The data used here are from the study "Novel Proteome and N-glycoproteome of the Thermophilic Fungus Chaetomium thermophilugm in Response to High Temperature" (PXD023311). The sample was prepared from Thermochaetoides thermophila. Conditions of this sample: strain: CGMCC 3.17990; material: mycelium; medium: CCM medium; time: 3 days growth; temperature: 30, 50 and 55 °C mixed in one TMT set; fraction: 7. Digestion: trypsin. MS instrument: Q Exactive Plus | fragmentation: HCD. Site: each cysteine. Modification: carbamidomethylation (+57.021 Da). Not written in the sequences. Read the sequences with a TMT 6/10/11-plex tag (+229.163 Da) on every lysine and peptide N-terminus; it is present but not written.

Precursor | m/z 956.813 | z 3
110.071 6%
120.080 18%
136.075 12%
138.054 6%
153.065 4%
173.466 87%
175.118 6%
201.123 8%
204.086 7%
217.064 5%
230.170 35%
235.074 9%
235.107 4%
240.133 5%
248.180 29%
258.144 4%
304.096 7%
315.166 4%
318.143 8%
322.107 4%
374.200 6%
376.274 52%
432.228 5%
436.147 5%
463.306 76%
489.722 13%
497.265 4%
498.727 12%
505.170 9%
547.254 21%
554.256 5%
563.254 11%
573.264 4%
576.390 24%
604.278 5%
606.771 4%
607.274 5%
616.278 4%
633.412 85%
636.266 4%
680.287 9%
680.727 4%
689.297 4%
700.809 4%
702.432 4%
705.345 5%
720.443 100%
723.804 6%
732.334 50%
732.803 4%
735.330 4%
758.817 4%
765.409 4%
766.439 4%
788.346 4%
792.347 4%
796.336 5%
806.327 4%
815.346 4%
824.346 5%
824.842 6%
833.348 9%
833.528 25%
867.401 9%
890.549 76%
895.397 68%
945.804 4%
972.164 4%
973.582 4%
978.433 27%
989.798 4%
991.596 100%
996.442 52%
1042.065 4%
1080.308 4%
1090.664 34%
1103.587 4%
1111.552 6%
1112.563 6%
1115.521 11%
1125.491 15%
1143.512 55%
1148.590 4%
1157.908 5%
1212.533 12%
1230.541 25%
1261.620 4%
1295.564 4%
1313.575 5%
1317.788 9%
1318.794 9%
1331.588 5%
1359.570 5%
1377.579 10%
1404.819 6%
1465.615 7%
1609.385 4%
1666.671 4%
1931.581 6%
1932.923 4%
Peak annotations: 376.274 y1 +K; 463.306 y2 +S; 576.390 y3 +L; 633.412 y4 +G; 720.443 y5 +S; 833.528 y6 +L; 890.549 y7 +G; 991.596 y8 +T; 1090.664 y9 +V; 1317.788 y12 +GGL; 1404.819 y13 +S; 432.228 b2 +SD; 547.254 b3 +D; 604.278 b4 +G; 732.334 b5 +Q; 895.397 b6 +Y; 996.442 b7 +T; 1143.512 b8 +F; 1230.541 b9 +S; 1377.579 b10 +M(ox); 702.432 y5-H2O; 973.582 y8-H2O; 978.433 b7-H2O; 1125.491 b8-H2O; 1212.533 b9-H2O; 1313.575 b10-CH4SO; 1359.570 b10-H2O; 867.401 a6; 1115.521 a8; 201.123 int. VT; 217.064 int. SM(ox)-H2O; 235.074 int. SM(ox); 235.107 int. FS; 240.133 int. VTG-H2O; 258.144 int. VTG; 304.096 int. SM(ox)S-H2O; 315.166 int. SGGL; 322.107 int. SM(ox)S; 120.080 imm F; 136.075 imm Y; 230.170 intact tag; 1318.794 y12 13C
Assignment: SDDGQYTFSM(ox)SSGGLVTGLSGLSK
Reliability: 0.99
Competing matches: nothing close
PTMs: oxidation on M10 | Elemental formula: C117[13C]8H200N28[15N]2O44S | Calculated monoisotopic mass: 2867.4264 Da | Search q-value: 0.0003 | Protein: Trehalose-6-phosphate synthase (CTHT_0019220, G0S308) | Position in protein: 29-52 | Protein's organism: Chaetomium thermophilum | Observed mass: 2867.417 Da | Order not shown by the fragments: S1-D2, G13-L15